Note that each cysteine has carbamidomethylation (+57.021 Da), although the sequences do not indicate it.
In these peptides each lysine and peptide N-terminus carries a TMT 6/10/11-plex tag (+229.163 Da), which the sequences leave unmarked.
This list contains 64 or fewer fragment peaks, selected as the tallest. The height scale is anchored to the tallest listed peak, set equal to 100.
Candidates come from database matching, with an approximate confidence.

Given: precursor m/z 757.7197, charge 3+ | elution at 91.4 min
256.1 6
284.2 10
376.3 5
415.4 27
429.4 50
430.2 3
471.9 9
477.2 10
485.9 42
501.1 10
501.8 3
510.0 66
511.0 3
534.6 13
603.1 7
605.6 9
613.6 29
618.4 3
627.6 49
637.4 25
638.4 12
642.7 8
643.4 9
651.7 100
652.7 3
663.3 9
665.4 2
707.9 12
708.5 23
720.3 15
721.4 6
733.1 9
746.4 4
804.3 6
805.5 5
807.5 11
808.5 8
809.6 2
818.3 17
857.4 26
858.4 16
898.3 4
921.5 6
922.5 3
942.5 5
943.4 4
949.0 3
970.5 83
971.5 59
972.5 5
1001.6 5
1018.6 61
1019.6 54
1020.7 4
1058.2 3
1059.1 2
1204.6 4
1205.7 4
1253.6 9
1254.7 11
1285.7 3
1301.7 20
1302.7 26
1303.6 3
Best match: SGCEGHLPWPNGICTK, 0.99
Elemental formula: C93[13C]8H157N25[15N]2O28S2
Precursor mass error: +1.4 ppm
Explained intensity: 71%
Bonds covered: 10 of 15
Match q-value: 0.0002
Observed mass: 2270.137 Da
Order taken from the database: S1-E4, G12-I13, C14-T15
Interpreted peaks: 376.3 [y1]; 637.4 [y3]; 807.5 [y5]; 921.5 [y6]; 1018.6 [y7]; 510.0 [y7++]; 1204.6 [y8]; 603.1 [y8++]; 1301.7 [y9]; 651.7 [y9++]; 707.9 [y10++]; 663.3 [b4]; 720.3 [b5]; 857.4 [b6]; 429.4 [b6++]; 970.5 [b7]; 485.9 [b7++]; 534.6 [b8++]; 1253.6 [b9]; 627.6 [b9++]; 733.1 [b11++]; 818.3 [b13++]; 1001.6 [y7-NH3]; 618.4 [b9-H2O++]; 942.5 [a7]; 638.4 [y3 iso1]; 721.4 [b5 iso1]; 808.5 [y5 iso1]; 858.4 [b6 iso1]; 922.5 [y6 iso1]; 971.5 [b7 iso1]

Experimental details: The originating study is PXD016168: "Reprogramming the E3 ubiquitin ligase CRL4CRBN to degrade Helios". organism=Homo sapiens. enzyme=trypsin. Data were collected with CID fragmentation on Orbitrap Fusion Lumos. Fragment masses are of low resolution, good to about 0.5 m/z.